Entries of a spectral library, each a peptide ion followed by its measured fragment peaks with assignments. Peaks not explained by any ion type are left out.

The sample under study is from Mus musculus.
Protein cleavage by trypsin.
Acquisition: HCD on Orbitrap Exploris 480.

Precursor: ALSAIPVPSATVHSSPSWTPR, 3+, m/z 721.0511
157.134 269 a2+
159.078 116 internal SA
169.134 324 internal PV-CO
175.120 227 y1+
185.129 188 b2+
197.129 376 internal PV
201.124 262 internal LS
254.151 337 b3-H2O+
272.165 214 b3+
325.188 534 b4-H2O+
343.200 359 b4+
452.250 294 internal PVPSA
743.380 180 y6+
746.381 112 y14-H2O++
746.870 108 y14-NH3++
755.377 985 y14++
755.875 999 y14++ 13C
830.414 187 y7+
853.438 336 y16++
917.454 314 y8+
1054.511 559 y9+
1153.575 171 y10+
1254.625 132 y11+
1509.746 404 y14+
Confidence in the match: firm, 99%

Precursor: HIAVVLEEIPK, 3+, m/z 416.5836
244.165 999 y2+
322.189 291 b3+
421.259 738 b4+
520.323 242 b5+
615.339 259 y5+
Confidence in the match: firm, 99%

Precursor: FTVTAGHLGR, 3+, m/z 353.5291
120.081 999 imm. F
173.129 210 internal TV-CO
175.118 149 y1+
201.122 91 internal TV
221.129 120 a2+
345.227 105 y3+
356.198 141 y7++
539.306 179 y5+
610.342 268 y6+
711.393 246 y7+
Confidence in the match: firm, 99%